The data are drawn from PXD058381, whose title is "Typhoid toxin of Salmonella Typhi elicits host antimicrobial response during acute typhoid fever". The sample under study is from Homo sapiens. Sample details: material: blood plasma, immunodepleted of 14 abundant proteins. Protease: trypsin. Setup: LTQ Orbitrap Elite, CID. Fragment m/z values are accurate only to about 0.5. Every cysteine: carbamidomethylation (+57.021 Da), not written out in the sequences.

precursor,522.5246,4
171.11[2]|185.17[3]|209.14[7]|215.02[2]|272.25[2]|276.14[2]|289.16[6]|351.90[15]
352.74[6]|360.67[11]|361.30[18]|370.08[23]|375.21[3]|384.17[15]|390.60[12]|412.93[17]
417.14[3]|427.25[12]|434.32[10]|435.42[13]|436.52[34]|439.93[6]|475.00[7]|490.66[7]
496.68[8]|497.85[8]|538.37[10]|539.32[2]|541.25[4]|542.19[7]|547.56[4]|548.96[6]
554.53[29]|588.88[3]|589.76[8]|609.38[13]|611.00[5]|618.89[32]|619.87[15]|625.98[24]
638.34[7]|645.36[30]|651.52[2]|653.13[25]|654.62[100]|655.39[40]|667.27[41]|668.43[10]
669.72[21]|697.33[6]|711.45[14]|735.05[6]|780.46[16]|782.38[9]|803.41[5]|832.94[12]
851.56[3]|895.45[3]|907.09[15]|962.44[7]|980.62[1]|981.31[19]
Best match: LVGRDPKNNLEALEDFEK
How sure: almost certain, 99%
Modified residues: none; Elemental formula: C91H147N25O31; Precursor error: -0.1 ppm; Intensity explained: 52%; Cleavages seen: 12 of 17; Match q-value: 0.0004; Observed mass: 2086.069 Da; Stretches of unproven order: L1-V2, G3-D5, E17-K18
Explained peaks:
171.11[2] <unknown>|185.17[3] <a2>|209.14[7] <unknown>|215.02[2] <unknown>|272.25[2] <unknown>|276.14[2] <y2>|289.16[6] <unknown>|351.90[15] <unknown>
352.74[6] <unknown>|360.67[11] <unknown>|361.30[18] <unknown>|370.08[23] <b10(3+)>|375.21[3] <unknown>|384.17[15] <b7(2+)>|390.60[12] <y6(2+)>|412.93[17] <unknown>
417.14[3] <unknown>|427.25[12] <unknown>|434.32[10] <unknown>|435.42[13] <unknown>|436.52[34] <b12(3+)>|439.93[6] <unknown>|475.00[7] <unknown>|490.66[7] <unknown>
496.68[8] <unknown>|497.85[8] <b9(2+)>|538.37[10] <y4>|539.32[2] <y4 iso1>|541.25[4] <b5>|542.19[7] <unknown>|547.56[4] <y9(2+)>|548.96[6] <unknown>
554.53[29] <b10(2+)>|588.88[3] <unknown>|589.76[8] <unknown>|609.38[13] <unknown>|611.00[5] <unknown>|618.89[32] <b11(2+)>|619.87[15] <unknown>|625.98[24] <y16(3+)>
638.34[7] <b6>|645.36[30] <b12-H2O(2+)>|651.52[2] <unknown>|653.13[25] <unknown>|654.62[100] <b12(2+)>|655.39[40] <unknown>|667.27[41] <y5>|668.43[10] <y5 iso1>
669.72[21] <unknown>|697.33[6] <unknown>|711.45[14] <unknown>|735.05[6] <unknown>|780.46[16] <y6>|782.38[9] <unknown>|803.41[5] <unknown>|832.94[12] <b15(2+)>
851.56[3] <y7>|895.45[3] <unknown>|907.09[15] <unknown>|962.44[7] <unknown>|980.62[1] <y8>|981.31[19] <unknown>